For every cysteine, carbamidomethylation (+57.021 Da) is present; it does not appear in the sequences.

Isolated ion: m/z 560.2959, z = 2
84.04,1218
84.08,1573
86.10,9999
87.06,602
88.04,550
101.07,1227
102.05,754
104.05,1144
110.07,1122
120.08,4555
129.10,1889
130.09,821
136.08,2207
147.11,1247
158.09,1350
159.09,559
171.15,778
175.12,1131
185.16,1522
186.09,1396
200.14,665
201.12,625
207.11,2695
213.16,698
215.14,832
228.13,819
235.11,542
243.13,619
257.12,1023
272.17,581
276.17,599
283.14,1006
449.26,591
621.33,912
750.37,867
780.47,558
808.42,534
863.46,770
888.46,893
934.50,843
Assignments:
- y1+, 175.12
- y5+, 621.33
- y6+, 750.37
- y7+, 863.46
- y8+, 934.50
- b2+, 186.09
- b3+, 257.12
- a1+, 87.06
- a2+, 158.09
- LE-CO internal, 215.14
- LE internal, 243.13
- Imm-E-H2O, 84.04
- Imm-L/I, 86.10
- Imm-E, 102.05
- Imm-F, 120.08
Match: NAALEGLFER (prob. 99%)
Calculated monoisotopic mass: 1118.5720 Da; Precursor error: +4.7 ppm; Intensity explained: 51%; Cleavages seen: 5 of 9; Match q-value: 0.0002; Protein's organism: Sparus aurata; Observed mass: 1118.577 Da; Stretches of unproven order: N1-A2, G6-E9

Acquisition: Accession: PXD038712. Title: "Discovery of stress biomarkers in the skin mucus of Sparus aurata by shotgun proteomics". The sample comes from Sparus aurata. Recorded for this sample: material: skin mucus; treatment: hypoxia. The enzyme used for digestion was trypsin. Acquired on Q Exactive.